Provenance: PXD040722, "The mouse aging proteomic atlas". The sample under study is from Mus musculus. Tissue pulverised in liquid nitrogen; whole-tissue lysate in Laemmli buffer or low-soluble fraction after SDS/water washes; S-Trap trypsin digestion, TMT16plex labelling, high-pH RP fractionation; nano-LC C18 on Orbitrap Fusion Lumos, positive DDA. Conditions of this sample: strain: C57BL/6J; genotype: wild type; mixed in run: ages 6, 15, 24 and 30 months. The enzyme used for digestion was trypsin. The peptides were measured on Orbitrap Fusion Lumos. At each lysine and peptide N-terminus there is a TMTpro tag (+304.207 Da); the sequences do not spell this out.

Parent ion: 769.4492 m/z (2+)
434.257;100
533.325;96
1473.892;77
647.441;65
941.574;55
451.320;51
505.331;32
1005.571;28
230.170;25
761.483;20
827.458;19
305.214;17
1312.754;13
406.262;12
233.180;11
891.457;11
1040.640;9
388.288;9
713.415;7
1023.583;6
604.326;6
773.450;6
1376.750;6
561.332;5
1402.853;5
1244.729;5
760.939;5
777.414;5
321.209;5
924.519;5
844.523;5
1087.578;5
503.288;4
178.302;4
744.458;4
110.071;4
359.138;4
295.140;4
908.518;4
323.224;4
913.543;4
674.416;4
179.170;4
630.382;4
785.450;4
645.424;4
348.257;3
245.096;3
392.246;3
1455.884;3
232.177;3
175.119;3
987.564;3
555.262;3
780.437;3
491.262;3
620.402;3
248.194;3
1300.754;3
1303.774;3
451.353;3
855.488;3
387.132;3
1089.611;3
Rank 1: EVPM(ox)NPVK - 99%
Modified residues: oxidation on M4 | Formula: C56[13C]14H118N12[15N]4O19S | Explained intensity: 68% | Bond coverage: 6 of 7 | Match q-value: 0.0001 | Observed mass: 1536.884 Da
Interpreted peaks:
m/z 245.096: int PM(ox)
m/z 305.214: tag ion
m/z 359.138: int PM(ox)N
m/z 406.262: a1
m/z 434.257: b1
m/z 451.320: y1
m/z 503.288: y6(2+)
m/z 505.331: a2
m/z 533.325: b2
m/z 555.262: int PM(ox)NPV
m/z 630.382: b3
m/z 647.441: y3
m/z 713.415: b4-CH4SO
m/z 744.458: y4-NH3
m/z 760.939: p-NH3(2+)
m/z 761.483: y4
m/z 777.414: b4
m/z 827.458: b5-CH4SO
m/z 844.523: y5-CH4SO
m/z 891.457: b5
m/z 908.518: y5
m/z 941.574: y6-CH4SO
m/z 1005.571: y6
m/z 1023.583: b7-CH4SO
m/z 1040.640: y7-CH4SO
m/z 1087.578: b7